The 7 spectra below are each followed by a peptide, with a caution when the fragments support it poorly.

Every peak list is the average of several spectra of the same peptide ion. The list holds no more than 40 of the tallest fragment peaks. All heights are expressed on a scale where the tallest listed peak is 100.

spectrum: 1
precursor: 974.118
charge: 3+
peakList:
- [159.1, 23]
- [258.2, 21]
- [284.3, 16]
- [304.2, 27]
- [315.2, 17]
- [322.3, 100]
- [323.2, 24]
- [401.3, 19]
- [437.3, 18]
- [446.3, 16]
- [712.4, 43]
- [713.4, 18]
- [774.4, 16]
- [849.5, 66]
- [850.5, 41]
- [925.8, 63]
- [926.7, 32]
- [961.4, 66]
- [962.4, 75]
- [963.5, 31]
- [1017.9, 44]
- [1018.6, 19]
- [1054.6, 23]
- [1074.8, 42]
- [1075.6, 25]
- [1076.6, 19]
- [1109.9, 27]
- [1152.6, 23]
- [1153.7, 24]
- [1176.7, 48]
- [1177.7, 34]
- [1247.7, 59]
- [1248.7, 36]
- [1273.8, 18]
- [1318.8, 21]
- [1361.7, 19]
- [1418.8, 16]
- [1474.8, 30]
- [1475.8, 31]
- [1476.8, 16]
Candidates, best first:
1. GMDAAEQALLAGC[Carbamidomethyl]SAGGLATLLHC[Carbamidomethyl]DDFR (secure)
Monoisotopic mass: 2919.3313 Da | Bonds covered: 17 of 27
Annotated peaks:
y2	322.3
y7	962.4
y18²⁺	961.4
y6	849.5
y17²⁺	925.8
y10	1247.7
y9	1176.7
y19²⁺	1017.9
y5	712.4
y6+i	850.5
y10+i	1248.7
y9+i	1177.7
y7+i	963.5
y13	1474.8
b3	304.2
y21²⁺	1109.9
y8	1075.6
b11-NH3	1054.6
y8+i	1076.6
y24²⁺	1273.8
y5+i	713.4
y3	437.3
b8	774.4
a15	1418.8
b5	446.3

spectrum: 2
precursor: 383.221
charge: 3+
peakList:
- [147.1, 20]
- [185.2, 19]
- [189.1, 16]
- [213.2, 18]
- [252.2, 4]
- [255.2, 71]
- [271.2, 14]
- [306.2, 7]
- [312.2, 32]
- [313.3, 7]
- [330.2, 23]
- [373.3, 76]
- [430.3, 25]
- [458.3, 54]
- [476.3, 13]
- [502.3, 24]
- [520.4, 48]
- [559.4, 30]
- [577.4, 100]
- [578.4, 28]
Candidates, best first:
1. KLSELGFTPR (probable)
Monoisotopic mass: 1146.6397 Da | Bonds covered: 4 of 9
Annotated peaks:
y5	577.4
y3	373.3
b4	458.3
y4	520.4
b3-NH3	312.2
y5-H2O	559.4
y5+i	578.4
y4-H2O	502.3

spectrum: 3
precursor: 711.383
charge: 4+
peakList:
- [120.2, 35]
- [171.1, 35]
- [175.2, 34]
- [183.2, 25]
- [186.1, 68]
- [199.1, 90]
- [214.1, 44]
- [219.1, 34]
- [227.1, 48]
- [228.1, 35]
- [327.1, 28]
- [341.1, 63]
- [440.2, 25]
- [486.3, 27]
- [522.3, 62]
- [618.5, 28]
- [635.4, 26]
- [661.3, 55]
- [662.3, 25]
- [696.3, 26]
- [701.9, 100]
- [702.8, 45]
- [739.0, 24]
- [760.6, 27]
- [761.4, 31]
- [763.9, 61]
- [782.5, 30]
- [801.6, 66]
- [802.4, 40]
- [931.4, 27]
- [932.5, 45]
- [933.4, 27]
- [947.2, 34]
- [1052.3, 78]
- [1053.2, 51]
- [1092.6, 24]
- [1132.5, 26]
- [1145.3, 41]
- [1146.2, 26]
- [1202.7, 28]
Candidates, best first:
1. IINVIGEPIDEKGDITTN[Deamidated]HFLPIHR (secure)
Monoisotopic mass: 2841.5025 Da | Bonds covered: 8 of 24
Annotated peaks:
a2	199.1
b3	341.1
y4	522.3
b12²⁺	661.3
b2	227.1
b9-NH3	932.5
imm(F)	120.2
y1	175.2
y13²⁺	761.4
y6	782.5
b9-NH3+i	933.4
y5	635.4
y18-H2O³⁺ or y18-NH3³⁺	696.3
b4	440.2

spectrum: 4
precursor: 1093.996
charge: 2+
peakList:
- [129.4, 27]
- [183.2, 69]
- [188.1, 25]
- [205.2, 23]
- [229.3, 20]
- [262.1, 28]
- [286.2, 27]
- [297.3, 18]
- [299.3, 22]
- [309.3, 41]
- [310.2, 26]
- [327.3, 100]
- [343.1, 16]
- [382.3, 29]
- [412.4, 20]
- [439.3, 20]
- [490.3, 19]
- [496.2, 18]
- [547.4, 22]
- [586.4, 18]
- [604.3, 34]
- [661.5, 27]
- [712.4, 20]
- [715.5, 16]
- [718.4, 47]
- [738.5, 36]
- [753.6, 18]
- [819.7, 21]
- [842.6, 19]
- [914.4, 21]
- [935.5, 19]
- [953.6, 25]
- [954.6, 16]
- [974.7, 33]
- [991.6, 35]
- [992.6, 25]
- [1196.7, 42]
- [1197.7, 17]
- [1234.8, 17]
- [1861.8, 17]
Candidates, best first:
1. KVVPAQDGGTGWGSEGGGGGGGGGW (probable)
Monoisotopic mass: 2185.9777 Da | Bonds covered: 11 of 24
Annotated peaks:
b3	327.3
y10	718.4
b12	1196.7
b3-H2O	309.3
b7	738.5
y13	991.6
y8	604.3
y2	262.1
y9	661.5
b10	953.6
y1-NH3	188.1
y1	205.2
y7	547.4
a3	299.3
y6	490.3
b10-H2O	935.5
y8-H2O	586.4
b12+i	1197.7
y15	1234.8
b10+i	954.6

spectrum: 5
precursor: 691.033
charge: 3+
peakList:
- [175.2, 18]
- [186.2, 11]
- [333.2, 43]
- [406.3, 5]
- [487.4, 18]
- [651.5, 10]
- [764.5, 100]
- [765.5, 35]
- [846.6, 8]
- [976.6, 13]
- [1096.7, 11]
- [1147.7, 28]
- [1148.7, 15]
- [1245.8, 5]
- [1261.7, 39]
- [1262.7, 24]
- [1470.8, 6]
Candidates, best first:
1. FGQVAVAHNGNLVNYQALR (probable)
Monoisotopic mass: 2070.0759 Da | Bonds covered: 7 of 18
Annotated peaks:
y6	764.5
b3	333.2
y11	1261.7
y6+i	765.5
y10	1147.7
y11+i	1262.7
y1	175.2
y4	487.4
y10+i	1148.7
y8	976.6
y7-NH3	846.6

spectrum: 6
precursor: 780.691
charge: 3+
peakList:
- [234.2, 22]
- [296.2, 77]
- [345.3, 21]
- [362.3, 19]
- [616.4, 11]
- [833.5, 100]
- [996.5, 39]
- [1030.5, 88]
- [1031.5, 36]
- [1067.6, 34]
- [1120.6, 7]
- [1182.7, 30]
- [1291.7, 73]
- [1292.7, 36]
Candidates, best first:
1. HTGVM[Oxidation]VGM[Oxidation]GQKDAYVGDEAQSK (probable)
Monoisotopic mass: 2339.0522 Da | Bonds covered: 8 of 21
Annotated peaks:
y8	833.5
b10	1030.5
b3	296.2
y9	996.5
b10+i	1031.5
y10	1067.6
y11	1182.7
y2	234.2
y3-NH3	345.3
y3	362.3

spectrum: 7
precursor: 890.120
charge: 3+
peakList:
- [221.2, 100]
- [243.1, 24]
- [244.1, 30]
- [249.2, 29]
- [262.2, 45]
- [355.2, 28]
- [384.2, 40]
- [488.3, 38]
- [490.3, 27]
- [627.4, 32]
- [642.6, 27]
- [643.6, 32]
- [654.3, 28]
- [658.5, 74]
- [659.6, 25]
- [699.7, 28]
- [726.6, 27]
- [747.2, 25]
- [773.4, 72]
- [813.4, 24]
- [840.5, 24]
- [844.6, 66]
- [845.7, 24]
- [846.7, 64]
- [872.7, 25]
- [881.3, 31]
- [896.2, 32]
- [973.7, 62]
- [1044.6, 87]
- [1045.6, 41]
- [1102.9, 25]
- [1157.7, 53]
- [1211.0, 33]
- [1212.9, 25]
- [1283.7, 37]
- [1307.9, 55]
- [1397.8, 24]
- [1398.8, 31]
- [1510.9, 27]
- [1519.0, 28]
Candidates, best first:
1. IEN[Deamidated]VEGLNHFDEILAEADGIILSR (uncertain)
2. IENVEGLN[Deamidated]HFDEILAEADGIILSR (outside chance)
The site of the modification is ambiguous.
Annotated peaks for the first candidate:
y10	1044.6
y6	658.5
y7	773.4
y8	844.6
y9	973.7
y11	1157.7
y2	262.2
y10+i	1045.6
y4	488.3
b6	643.6
b12	1398.8
b12²⁺	699.7
y6+i	659.6
b2	243.1
y8+i	845.7

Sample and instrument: Organism(s): Zea mays. MS2 fragmentation method: HCD. Expect fragment mass errors of up to 0.5 m/z.